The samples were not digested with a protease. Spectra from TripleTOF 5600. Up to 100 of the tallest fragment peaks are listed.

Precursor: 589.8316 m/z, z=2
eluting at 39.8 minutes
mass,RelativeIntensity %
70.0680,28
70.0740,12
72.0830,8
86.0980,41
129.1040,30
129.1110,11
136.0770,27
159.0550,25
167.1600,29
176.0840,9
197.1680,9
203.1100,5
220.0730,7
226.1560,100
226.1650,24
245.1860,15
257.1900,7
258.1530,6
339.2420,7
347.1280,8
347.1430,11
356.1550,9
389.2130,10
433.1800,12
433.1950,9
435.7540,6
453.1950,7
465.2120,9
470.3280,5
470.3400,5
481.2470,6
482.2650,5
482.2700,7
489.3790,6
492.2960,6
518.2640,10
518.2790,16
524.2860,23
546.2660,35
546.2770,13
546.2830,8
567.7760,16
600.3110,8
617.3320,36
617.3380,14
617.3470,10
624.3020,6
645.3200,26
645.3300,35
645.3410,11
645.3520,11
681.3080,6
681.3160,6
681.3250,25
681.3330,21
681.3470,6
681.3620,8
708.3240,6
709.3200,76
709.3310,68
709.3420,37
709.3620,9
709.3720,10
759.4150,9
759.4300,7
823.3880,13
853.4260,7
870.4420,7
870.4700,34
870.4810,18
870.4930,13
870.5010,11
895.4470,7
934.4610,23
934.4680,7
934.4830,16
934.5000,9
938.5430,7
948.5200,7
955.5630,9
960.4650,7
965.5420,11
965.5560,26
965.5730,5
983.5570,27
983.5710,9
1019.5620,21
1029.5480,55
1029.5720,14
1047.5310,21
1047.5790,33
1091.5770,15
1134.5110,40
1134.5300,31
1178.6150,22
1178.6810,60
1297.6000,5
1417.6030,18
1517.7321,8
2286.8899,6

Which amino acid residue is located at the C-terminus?
It is leucine or isoleucine (L/I).

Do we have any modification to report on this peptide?
Yes, it is modified: oxidation on M3.

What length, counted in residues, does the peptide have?
A total of 9 residues.

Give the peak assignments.
245.1860 y2
470.3280 y4
433.1800 b3
546.2660 b4
709.3310 b5
934.4830 b7
1047.5790 b8
524.2860 b8²⁺
482.2700 b4-CH4SO
645.3300 b5-CH4SO
870.4810 b7-CH4SO
983.5710 b8-CH4SO
1029.5480 b8-H2O
129.1110 a1
258.1530 a2
681.3330 a5
1019.5620 a8
70.0680 imm. P
86.0980 imm. L/I
136.0770 imm. Y

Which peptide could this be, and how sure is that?
REM[Oxidation]IYPKLL
Probability correct: 98%